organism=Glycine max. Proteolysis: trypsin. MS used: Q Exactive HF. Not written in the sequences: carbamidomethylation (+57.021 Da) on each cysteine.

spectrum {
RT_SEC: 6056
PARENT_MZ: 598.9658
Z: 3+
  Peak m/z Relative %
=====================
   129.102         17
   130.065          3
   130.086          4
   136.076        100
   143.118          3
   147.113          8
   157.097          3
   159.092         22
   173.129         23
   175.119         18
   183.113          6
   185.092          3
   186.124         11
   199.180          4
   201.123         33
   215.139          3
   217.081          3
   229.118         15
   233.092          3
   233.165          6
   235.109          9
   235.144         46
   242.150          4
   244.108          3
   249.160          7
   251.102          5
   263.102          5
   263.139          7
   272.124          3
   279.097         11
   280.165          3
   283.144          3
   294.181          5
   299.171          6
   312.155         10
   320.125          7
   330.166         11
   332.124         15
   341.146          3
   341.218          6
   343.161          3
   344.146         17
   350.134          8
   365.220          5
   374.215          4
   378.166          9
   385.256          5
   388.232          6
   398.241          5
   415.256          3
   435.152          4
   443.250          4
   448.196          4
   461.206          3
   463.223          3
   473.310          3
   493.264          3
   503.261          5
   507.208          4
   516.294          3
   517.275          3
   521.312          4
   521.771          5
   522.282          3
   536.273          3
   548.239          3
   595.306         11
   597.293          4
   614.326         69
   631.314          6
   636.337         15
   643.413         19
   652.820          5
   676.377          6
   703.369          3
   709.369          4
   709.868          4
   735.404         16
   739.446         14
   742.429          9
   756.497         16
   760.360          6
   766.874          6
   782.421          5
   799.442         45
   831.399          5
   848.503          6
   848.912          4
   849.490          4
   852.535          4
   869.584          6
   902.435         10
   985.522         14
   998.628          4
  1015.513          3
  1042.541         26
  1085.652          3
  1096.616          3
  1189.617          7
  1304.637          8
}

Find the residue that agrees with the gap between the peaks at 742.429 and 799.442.
The residue mass of glycine (G) is 57.021, which matches the gap of 57.013.

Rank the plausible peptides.
VYDIDFGWGKPENVR (99%)

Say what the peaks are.
immonium Y	136.076
immonium W	159.092
y1	175.119
int GK	186.124
int DI-CO	201.123
int DI	229.118
int DF-CO	235.109
a2	235.144
int GW	244.108
int YD-CO	251.102
int DF	263.102
b2	263.139
int YD	279.097
int DFG	320.125
int PEN	341.146
int ENV	343.161
int DID	344.146
b3	378.166
y3	388.232
int FGWG	448.196
y8++	493.264
int YDID	507.208
y4	517.275
y9++	521.771
y10++	595.306
y5-NH3	597.293
y5	614.326
y11++	652.820
y12++	709.369
y12++ M+1	709.868
y6	742.429
y13++	766.874
y7-NH3	782.421
y7	799.442
y8	985.522
y9	1042.541
y10	1189.617
y11	1304.637
Probable second peptide in the scan: GQGGIQQLLAAEQEAQR/3 at m/z 599.65, with y3 374.215, y4 503.261, y5 631.314, y6 760.360, y7 831.399, y8 902.435, y9 1015.513